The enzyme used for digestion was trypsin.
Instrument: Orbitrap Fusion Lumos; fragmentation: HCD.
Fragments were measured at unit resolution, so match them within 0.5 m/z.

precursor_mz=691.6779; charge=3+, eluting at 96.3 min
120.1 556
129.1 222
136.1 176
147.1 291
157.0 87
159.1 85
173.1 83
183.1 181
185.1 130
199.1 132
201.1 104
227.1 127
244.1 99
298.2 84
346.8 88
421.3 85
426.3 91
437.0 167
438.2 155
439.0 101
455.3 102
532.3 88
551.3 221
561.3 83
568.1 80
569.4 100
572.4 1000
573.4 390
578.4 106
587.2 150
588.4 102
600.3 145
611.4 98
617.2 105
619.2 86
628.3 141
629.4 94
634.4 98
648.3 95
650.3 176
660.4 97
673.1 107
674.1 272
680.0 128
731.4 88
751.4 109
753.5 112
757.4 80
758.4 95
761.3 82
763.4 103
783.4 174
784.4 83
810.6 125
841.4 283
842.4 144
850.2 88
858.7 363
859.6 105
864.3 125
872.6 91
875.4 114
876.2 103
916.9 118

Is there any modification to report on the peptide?
The answer is yes: cyclisation to pyroglutamate on the N-terminus.

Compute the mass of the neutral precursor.
Multiplying (m/z − 1.00728) by 3 gives a neutral mass of 2072.012 Da.

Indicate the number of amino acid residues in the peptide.
The peptide has 19 residues.

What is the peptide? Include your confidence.
(pyro)-QVFPLFHHQDPGDPGTGIK (confidence 0.99)

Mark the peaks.
y1	147.1
y6	572.4
y9	841.4
y9++	421.3
y12++	611.4
y13++	680.0
y14++	753.5
y16++	858.7
b4	455.3
b13++	751.4
y1-H2O	129.1
a2	183.1
imm F	120.1
y6 isotope	573.4
y9 isotope	842.4

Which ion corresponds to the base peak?
That peak, m/z 572.4, is y6: the last 6 residues (PGTGIK), charge 1+.

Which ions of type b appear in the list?
b4 and b13.